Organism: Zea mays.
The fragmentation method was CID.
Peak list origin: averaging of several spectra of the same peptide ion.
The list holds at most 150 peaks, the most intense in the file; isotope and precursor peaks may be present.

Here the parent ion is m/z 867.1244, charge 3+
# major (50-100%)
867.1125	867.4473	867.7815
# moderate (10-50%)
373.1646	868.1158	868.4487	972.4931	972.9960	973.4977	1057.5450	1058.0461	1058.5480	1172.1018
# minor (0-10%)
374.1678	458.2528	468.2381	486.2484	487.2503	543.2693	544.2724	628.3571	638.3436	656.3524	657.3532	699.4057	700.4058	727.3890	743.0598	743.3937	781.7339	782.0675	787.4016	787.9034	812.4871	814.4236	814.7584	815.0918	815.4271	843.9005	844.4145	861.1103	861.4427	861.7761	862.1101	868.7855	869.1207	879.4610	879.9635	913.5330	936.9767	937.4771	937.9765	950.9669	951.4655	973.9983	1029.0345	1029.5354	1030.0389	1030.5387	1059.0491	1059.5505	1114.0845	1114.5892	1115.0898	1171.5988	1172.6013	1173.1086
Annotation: 699.41 y6, 812.49 y7 +L, 913.53 y8 +T, 787.40 y15++, 879.46 y17++ +AI, 936.98 y18++ +D, 972.49 y19++ +A, 1029.03 y20++ +I, 1057.55 y21++ +G, 1114.08 y22++ +L, 1171.60 y23++ +D, 814.42 y24+++ +V, 373.16 b4, 486.25 b5 +L, 543.27 b6 +G, 656.35 b7 +I, 727.39 b8 +A, 843.90 b18++, 950.97 b20++ +TL, 468.24 b5-H2O, 638.34 b7-H2O, 458.25 a5, 628.36 a7, 861.11 p-H2O+++, 867.11 p+++, 374.17 b4 isotope, 487.25 b5 isotope, 544.27 b6 isotope, 657.35 b7 isotope, 700.41 y6 isotope, 787.90 y15++ isotope, 814.76 y24+++ isotope, 815.09 y24+++ 2nd isotope, 815.43 y24+++ 3rd isotope, 844.41 b18++ isotope, 861.44 p-H2O+++ isotope, 861.78 p-H2O+++ 2nd isotope, 862.11 p-H2O+++ 3rd isotope, 867.45 p+++ isotope, 867.78 p+++ 2nd isotope, 868.12 p+++ 3rd isotope, 879.96 y17++ isotope, 937.48 y18++ isotope, 937.98 y18++ 2nd isotope, 951.47 b20++ isotope, 973.00 y19++ isotope, 973.50 y19++ 2nd isotope, 974.00 y19++ 3rd isotope, 1029.54 y20++ isotope, 1030.04 y20++ 2nd isotope, 1030.54 y20++ 3rd isotope, 1058.05 y21++ isotope, 1058.55 y21++ 2nd isotope, 1059.05 y21++ 3rd isotope, 1114.59 y22++ isotope, 1115.09 y22++ 2nd isotope, 1172.10 y23++ isotope, 1172.60 y23++ 2nd isotope, 1173.11 y23++ 3rd isotope
Hits:
  SAVDLGIADAIHSHGGNATLPQIVSR (prob. 90%)
Cleavages seen: 12 of 25